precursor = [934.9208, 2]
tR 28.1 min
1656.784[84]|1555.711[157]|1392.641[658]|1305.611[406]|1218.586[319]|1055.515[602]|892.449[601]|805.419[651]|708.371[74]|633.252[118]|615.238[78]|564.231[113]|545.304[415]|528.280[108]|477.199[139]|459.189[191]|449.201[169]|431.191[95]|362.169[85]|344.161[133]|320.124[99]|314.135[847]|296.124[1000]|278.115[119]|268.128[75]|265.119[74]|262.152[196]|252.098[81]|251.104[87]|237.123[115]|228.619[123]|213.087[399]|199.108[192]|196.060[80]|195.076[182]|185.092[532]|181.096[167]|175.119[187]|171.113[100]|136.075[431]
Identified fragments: b3-H2O 296.124; b3 314.135; y12 1392.641; y7 805.419; y9 1055.515; y8 892.449; a2 185.092; imm Y 136.075; y5 545.304; y11 1305.611; b2 213.087; y10 1218.586; y2 262.152; int(PT) 199.108; b4-H2O 459.189; y1 175.119; b2-H2O 195.076; a4 449.201; int(PT-H2O) 181.096; y13 1555.711; b4 477.199; int(PTY-H2O) 344.161; b6-H2O 633.252; int(TY-CO) 237.123; b5 564.231; y5-NH3 528.280; int(PT-CO) 171.113; int(YS) 251.104; int(PTY) 362.169; int(TY) 265.119; y6 708.371
Plausible peptides:
1) DPTYSSYYSPYPSVSR (0.99)
Mods: none; Molecular formula: C85H117N19O29; Monoisotopic mass: 1867.8265 Da; Mass error: +0.3 ppm; Intensity explained: 92%; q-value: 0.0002; Observed mass: 1867.827 Da; Residues whose order the peaks leave open: D1-P2, P12-V14

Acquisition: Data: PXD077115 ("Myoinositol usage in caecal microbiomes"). The biological source of the sample is Gallus gallus. Recorded for this sample: material: enrichment culture cell pellet from caecal digesta; treatment: 13C-labelled myo-inositol, 1 mM; dose: 1 mM; time: 8 hour incubation; medium: anaerobic minimal medium, 39 °C. Proteins were cut into peptides with trypsin. The spectra come from Q Exactive HF, and fragmentation was by HCD.